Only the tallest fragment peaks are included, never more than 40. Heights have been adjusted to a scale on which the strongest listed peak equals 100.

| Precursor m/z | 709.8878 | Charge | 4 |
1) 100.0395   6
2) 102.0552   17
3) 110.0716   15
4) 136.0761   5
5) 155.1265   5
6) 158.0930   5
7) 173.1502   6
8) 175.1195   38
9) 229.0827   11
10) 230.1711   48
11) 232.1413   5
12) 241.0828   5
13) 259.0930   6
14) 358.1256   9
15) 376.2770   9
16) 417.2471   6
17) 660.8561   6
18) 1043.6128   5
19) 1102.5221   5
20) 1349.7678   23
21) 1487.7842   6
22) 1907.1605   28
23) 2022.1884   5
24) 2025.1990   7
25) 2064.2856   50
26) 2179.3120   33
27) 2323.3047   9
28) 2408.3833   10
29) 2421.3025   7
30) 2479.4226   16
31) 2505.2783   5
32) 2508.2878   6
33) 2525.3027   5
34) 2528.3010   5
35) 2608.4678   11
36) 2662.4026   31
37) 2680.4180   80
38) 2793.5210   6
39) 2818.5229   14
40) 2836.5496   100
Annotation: 175.1195 is y1 +R, 417.2471 is y3 +LE, 1349.7678 is y9, 2064.2856 is y11 +K[TMT6plex]K[TMT6plex], 2179.3120 is y12 +D, 2408.3833 is y14 +ND, 2479.4226 is y15 +A, 2608.4678 is y16 +E, 100.0395 is b1 +[Acetyl]-G, 229.0827 is b2 +E, 358.1256 is b3 +E, 1487.7842 is b9, 158.0930 is y1-NH3, 2836.5496 is parent, 102.0552 is imm(E), 230.1711 is intact tag
Proposed peptide: [Acetyl]-GEEANDDK[TMT6plex]K[TMT6plex]PTTK[TMT6plex]FELER
Conf.: 99%
Matched intensity: 58%
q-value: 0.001
Source protein: Polyribonucleotide 5'-hydroxyl-kinase Clp1 (CLP1, Q92989)
Position in protein: 2-19
Protein's organism: Homo sapiens
Measured neutral mass: 2835.522 Da

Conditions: Organism of origin: Homo sapiens. Recorded for this sample: strain: iPSC line with NKX2-1 GFP and SFTPC tdTomato reporters; material: iPSC-derived alveolar epithelial type 2 cells; genotype: doxycycline-inducible KRAS G12D in AAVS1; extract: whole proteome; tmt mix: doxycycline vs vehicle. Proteins were cut into peptides with trypsin. What were the spectra measured on? Q Exactive HF-X. Note that fragments of known charge are reported as if singly charged.